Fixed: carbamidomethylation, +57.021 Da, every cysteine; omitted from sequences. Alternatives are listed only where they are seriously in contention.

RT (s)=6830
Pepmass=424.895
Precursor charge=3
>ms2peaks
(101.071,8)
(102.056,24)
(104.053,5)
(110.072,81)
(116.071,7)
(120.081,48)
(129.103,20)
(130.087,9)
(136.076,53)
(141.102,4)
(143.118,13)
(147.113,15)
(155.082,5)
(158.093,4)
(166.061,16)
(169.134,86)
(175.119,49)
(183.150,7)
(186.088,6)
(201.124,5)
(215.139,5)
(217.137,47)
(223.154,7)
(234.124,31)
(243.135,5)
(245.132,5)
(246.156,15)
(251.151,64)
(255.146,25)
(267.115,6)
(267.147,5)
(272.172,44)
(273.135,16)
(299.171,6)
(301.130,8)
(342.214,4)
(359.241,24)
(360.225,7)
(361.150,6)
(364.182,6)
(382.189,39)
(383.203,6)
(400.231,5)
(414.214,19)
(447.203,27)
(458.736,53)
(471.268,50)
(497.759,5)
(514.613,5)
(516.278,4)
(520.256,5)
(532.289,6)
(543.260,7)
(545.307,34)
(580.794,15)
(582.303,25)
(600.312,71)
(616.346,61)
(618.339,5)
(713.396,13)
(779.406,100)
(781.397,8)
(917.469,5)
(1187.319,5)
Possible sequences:
- NFQGIIEAQPR | 99%
Modified residues: none | Molecular formula: C56H89N17O17 | Calculated monoisotopic mass: 1271.6622 Da | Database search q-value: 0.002 | Observed mass: 1271.663 Da | Residues the ladder does not order: N1-G4
Assigned peaks: y5 600.312, y4 471.268, y1 175.119, F immonium 120.081, y2 272.172, a2 234.124, b4 447.203, y5-18 582.303, y2-17 255.146, E immonium 102.056, y6 713.396, Q immonium 101.071, b5-17 543.260, y3-17 383.203, QGI internal 299.171, y3 400.231, y1-17 158.093
Probably co-isolated: LMLHYAGELAR [z=3] - b2 245.132, y2 246.156, y3 359.241, y5 545.307, y6 616.346, y7 779.406

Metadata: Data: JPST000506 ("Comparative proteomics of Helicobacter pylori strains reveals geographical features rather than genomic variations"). The study profiles the whole proteomes of 7 Helicobacter pylori strains by LC-MS/MS. It searches the data against a non-redundant tryptic peptide database built from 52 sequenced H. pylori genomes, so that strains without a sequenced genome can also be analysed. Strains are clustered by proteome profile and compared with genome-based clustering, and phosphorylation sites are identified. Conditions of this sample: organism: Helicobacter pylori. Peptides were generated by digestion with trypsin.